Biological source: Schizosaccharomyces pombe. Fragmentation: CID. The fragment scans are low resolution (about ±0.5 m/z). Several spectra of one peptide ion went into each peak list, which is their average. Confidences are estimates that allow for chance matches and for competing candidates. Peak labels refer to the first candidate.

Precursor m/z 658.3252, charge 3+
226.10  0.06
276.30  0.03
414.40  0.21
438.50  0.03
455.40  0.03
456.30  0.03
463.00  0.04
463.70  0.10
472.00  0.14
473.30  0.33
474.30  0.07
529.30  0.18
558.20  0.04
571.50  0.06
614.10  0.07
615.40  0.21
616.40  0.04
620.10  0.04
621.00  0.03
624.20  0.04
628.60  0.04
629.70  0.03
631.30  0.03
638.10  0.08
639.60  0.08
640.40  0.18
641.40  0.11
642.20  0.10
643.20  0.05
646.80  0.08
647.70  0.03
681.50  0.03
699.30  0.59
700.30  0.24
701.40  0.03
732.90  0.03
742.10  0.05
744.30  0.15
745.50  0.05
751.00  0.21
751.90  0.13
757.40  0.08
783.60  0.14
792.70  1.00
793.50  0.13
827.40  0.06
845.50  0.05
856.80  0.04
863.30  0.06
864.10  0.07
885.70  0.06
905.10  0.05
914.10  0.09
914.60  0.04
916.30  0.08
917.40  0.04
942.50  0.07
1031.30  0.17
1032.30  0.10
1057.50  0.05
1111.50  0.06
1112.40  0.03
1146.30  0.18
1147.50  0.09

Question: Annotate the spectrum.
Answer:
473.30 y4
699.30 y6 +PE
942.50 y8 +DK
472.00 y8++
1057.50 y9 +D
529.30 y9++
792.70 y15++
558.20 b6
744.30 b8 +GE
845.50 b9 +T
916.30 b10 +A
1031.30 b11 +D
1146.30 b12 +D
638.10 b13++ +K
751.00 b15++ +PE
863.30 b17++ +PQ
914.10 b18++ +T
783.60 y15-H2O++
414.40 y7++ or b9-H2O++
615.40 y11++ or b7
474.30 y4 iso1
700.30 y6 iso1
917.40 b10 iso1
1032.30 b11 iso1
1147.50 b12 iso1

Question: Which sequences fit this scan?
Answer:
1) GGFKPAGETADDKPEPQTK (confidence 99%)

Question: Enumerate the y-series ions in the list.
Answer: y4, y6, y8, y9 and y15.

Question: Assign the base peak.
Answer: m/z 792.70 is y15++: the last 15 residues (PAGETADDKPEPQTK), charge 2+.